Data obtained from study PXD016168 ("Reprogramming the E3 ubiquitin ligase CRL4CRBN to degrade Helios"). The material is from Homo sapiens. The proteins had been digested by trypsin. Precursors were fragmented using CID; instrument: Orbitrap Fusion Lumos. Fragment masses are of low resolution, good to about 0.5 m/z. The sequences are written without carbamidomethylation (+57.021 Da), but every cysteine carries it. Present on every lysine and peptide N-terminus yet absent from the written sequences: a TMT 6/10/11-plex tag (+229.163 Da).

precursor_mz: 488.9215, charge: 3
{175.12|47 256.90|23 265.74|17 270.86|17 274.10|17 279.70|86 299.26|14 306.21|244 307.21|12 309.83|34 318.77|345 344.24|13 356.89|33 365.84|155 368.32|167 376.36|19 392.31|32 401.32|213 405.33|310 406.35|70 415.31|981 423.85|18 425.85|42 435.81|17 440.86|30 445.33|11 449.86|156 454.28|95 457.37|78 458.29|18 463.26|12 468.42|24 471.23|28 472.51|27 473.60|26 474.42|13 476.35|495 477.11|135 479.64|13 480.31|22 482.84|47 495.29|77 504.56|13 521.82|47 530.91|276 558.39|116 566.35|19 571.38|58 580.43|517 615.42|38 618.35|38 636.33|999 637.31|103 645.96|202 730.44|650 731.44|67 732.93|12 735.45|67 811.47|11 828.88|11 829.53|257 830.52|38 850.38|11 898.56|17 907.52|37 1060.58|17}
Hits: {"NLTGDVCAVMR": "firm, 99%"}
Modifications: only the fixed ones
Theoretical neutral mass: 1463.7428 Da
Stretches of unproven order: N1-L2
Assigned peaks: y1 (175.12), b3++ (279.70), y2 (306.21), y5++ (318.77), b5-H2O++ (356.89), b5++ (365.84), y6++ (368.32), y3 (405.33), b6++ (415.31), y7++ (425.85), y8++ (454.28), b2 (457.37), y4 (476.35), b7++ (495.29), b8-H2O++ (521.82), b8++ (530.91), b3 (558.39), b9-H2O++ (571.38), b9++ (580.43), b4 (615.42), y5 (636.33), y5 isotope (637.31), b10++ (645.96), b5 (730.44), b5 isotope (731.44), y6 (735.45), b6 (829.53), b6 isotope (830.52), y8 (907.52), b8 (1060.58)